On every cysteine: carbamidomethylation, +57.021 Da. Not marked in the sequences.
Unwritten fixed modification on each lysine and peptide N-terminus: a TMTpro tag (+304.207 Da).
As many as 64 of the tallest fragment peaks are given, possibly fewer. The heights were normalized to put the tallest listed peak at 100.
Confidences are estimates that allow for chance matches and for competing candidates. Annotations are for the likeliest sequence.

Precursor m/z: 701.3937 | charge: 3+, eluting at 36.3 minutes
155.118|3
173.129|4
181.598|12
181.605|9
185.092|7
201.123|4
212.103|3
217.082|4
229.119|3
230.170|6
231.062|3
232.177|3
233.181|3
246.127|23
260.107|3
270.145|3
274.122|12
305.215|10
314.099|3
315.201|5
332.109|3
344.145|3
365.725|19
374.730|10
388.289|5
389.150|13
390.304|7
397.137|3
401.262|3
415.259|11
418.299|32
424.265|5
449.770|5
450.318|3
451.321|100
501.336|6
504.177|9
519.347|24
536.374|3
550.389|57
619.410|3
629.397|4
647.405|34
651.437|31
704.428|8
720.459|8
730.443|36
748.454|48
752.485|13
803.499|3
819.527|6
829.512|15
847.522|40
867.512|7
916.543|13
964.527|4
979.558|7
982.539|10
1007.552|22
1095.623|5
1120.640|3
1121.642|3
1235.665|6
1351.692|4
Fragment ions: 173.129 internal TV-28, 201.123 internal TV, 217.082 internal DT, 229.119 internal LD, 231.062 internal DD, 246.127 internal CL-28, 260.107 internal VC, 274.122 internal CL, 305.215 tag ion, 314.099 internal DDT-18, 332.109 internal DDT, 344.145 internal LDD, 389.150 internal CLD, 390.304 a1, 418.299 b1, 451.321 y1, 501.336 b2-18, 504.177 internal CLDD, 519.347 b2, 550.389 y2, 619.410 a3, 629.397 b3-18, 647.405 b3, 651.437 y3, 720.459 a4, 730.443 b4-18, 748.454 b4, 752.485 y4, 819.527 a5, 829.512 b5-18, 847.522 b5, 867.512 y5, 964.527 y6-18, 979.558 a6, 982.539 y6, 1007.552 b6, 1095.623 y7, 1120.640 b7, 1121.642 b7 13C, 1235.665 b8
Best hit: LTQTVCLDDTTVK (firm, 99%)
Calculated mass: 2101.1586 Da
Mass error: +0.3 ppm
Share of listed intensity explained: 81%
Cleavages seen: 12 of 12
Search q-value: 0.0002
Cleavage: one end was not made by the enzyme
Order taken from the database: none

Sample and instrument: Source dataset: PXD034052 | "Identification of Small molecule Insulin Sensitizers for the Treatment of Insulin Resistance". The material is from Mus musculus. enzyme=trypsin. Run on Orbitrap Eclipse, fragmented with HCD.